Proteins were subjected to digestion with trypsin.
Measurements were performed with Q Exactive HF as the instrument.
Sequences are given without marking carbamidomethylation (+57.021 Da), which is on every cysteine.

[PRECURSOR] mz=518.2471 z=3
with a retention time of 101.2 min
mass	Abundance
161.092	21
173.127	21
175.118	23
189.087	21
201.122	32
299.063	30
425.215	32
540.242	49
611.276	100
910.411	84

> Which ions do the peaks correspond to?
{"175.12": "y1 +R", "425.22": "y3 +YS", "540.24": "y4 +D", "611.28": "y5 +A", "910.41": "y8 +DLA", "189.09": "b2 +TS", "161.09": "a2"}

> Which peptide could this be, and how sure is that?
1. TSYYKDLAADYSR [99%]

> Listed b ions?
b2.

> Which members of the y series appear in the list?
y1, y3, y4, y5 and y8.

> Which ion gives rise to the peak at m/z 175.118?
The identity of the m/z 175.118 peak is y1: the last residue (R), charge 1+.